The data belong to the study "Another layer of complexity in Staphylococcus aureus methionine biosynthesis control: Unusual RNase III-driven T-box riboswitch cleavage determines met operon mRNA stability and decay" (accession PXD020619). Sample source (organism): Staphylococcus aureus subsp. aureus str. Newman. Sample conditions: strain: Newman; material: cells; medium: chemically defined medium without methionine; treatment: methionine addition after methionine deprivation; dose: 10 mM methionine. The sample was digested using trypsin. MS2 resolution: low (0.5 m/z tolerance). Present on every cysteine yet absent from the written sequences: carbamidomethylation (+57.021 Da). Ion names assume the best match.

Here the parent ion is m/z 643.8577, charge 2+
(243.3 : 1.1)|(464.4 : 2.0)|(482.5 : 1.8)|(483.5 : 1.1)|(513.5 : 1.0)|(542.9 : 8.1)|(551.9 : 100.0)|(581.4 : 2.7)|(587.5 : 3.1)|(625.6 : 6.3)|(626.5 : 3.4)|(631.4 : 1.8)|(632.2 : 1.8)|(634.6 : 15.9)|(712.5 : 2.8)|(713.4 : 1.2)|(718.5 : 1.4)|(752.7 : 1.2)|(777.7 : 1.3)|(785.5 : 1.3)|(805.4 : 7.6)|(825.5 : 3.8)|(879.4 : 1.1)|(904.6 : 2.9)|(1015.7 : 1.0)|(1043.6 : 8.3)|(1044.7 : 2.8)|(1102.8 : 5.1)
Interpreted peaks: {"805.4": "y7", "904.6": "y8 +V", "1102.8": "y10 +PT", "551.9": "y10++", "587.5": "y11++ +A", "785.5": "b8", "542.9": "y10-H2O++", "464.4": "b5-H2O", "634.6": "prec-H2O++"}
Proposed peptide: IAPTVSTDTVFK(+8.01)
Estimated probability: 99%
Precursor error: -0.1 ppm; Bonds covered: 5 of 11; Observed mass: 1285.701 Da; Order taken from the database: P3-T4, S6-D8, T9-K12